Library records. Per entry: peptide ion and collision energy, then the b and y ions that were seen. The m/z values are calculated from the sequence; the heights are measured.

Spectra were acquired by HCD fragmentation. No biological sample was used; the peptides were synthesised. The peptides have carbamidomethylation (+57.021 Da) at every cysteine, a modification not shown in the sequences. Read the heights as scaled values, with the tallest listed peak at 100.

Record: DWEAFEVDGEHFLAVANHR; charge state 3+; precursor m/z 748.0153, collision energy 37
175.119	60	y1
302.114	100	b2
312.178	9	y2
426.221	11	y3
431.156	37	b3
497.258	47	y4
502.193	7	b4
532.791	23	y9^2
596.326	33	y5
667.363	79	y6
732.871	19	y13^2
780.448	80	y7
797.392	23	y14^2
870.926	10	y15^2
927.516	95	y8
1064.575	49	y9
1250.639	25	y11
1365.666	31	y12
1464.734	12	y13

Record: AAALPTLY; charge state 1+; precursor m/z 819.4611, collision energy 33
143.081	12	b2
182.081	6	y1
214.119	77	b3
295.165	35	y2
327.203	20	b4
396.213	8	y3
424.255	1	b5
493.266	100	y4
525.303	16	b6
606.350	7	y5
638.387	3	b7

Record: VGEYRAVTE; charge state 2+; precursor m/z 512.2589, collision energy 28
148.060	50	y1
157.097	22	b2
249.108	94	y2
286.140	10	b3
338.674	4	b6^2
348.177	2	y3
388.208	8	b7^2
419.214	1	y4
434.214	5	y7^2
438.732	20	b8^2
449.203	2	b4
462.725	3	y8^2
575.315	9	y5
605.304	6	b5
676.341	17	b6
738.378	31	y6
775.410	100	b7
867.421	31	y7
876.457	36	b8
924.442	90	y8

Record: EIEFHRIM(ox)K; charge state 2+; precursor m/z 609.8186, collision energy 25
147.113	12	y1
243.134	34	b2
294.148	13	y2
372.177	41	b3
407.232	11	y3
424.234	44	y6^2
488.755	100	y7^2
536.766	87	b8^2
545.297	78	y8^2
563.333	51	y4
656.304	15	b5
700.392	79	y5
812.405	9	b6
847.461	65	y6
925.489	15	b7
976.503	66	y7

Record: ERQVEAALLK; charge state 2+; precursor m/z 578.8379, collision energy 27
147.113	97	y1
260.197	85	y2
286.151	9	b2
357.182	11	b6^2
373.281	18	y3
392.701	42	b7^2
414.210	2	b3
444.318	7	y4
449.243	26	b8^2
505.785	7	b9^2
513.278	4	b4
514.317	82	y9^2
515.355	19	y5
642.321	17	b5
644.398	5	y6
713.358	10	b6
743.466	3	y7
784.395	54	b7
871.525	6	y8
897.479	100	b8
1010.563	62	b9

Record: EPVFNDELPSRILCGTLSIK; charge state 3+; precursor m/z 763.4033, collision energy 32
147.113	37	y1
227.103	9	b2
260.197	24	y2
326.171	7	b3
347.229	26	y3
460.313	6	y4
618.382	8	y6
624.361	7	y11^2
672.887	99	y12^2
729.429	49	y13^2
778.413	15	y7
793.950	50	y14^2
851.464	80	y15^2
891.497	12	y8
908.485	100	y16^2
914.949	7	b16^2
982.019	81	y17^2
1031.554	24	y18^2
1344.767	13	y12

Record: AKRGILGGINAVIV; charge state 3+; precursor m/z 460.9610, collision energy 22
118.086	14	y1
231.170	19	y2
490.804	7	b10^2
526.322	55	b11^2
575.856	100	b12^2
632.398	29	b13^2
639.430	1	b6